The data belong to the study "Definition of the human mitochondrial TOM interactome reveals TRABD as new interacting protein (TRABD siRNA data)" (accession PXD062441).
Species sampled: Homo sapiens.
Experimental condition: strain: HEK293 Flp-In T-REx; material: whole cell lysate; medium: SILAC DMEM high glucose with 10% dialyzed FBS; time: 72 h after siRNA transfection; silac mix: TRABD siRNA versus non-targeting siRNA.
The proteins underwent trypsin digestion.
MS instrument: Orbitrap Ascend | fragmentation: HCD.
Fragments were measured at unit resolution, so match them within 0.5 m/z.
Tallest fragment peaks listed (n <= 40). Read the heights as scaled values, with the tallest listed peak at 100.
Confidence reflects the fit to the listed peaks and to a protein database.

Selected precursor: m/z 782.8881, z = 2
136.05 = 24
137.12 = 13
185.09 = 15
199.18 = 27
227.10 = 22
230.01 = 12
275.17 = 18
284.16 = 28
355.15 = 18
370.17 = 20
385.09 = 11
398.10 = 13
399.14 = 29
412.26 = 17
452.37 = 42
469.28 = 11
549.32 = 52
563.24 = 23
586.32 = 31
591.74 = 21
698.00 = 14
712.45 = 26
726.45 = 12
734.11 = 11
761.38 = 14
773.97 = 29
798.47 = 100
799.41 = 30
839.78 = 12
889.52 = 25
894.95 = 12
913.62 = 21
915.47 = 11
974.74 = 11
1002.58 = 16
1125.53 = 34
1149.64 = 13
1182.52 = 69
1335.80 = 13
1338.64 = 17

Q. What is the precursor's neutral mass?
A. 1563.762 Da. Working: subtract the proton mass 1.00728 from the m/z, then multiply by 2.

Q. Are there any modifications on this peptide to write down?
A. Yes. On the peptide: a heavy SILAC label on K13.

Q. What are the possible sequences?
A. QTADFLQEYVTNK(+8.01)
Posterior probability: 0.99

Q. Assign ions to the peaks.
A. 370.17 y3 +TNK(+8.01), 469.28 y4 +V, 761.38 y6 +EY, 889.52 y7 +Q, 1002.58 y8 +L, 1149.64 y9 +F, 1335.80 y11 +AD, 230.01 b2 +QT, 563.24 b5 +ADF, 452.37 y4-NH3, 284.16 b3-NH3, 398.10 b4-H2O, 399.14 b4-NH3, 915.47 b8-H2O, 773.97 p-H2O^2, 136.05 imm(Y)

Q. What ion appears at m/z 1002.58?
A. m/z: 1002.58 | Ion: y8 | Description: the last 8 residues (LQEYVTNK), charge 1+

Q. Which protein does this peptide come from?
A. A-kinase anchor protein 8-like (AKAP8L, Q9ULX6), residues 427 to 439.

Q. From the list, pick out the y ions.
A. y3, y4, y6, y7, y8, y9 and y11.

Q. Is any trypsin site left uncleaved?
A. No.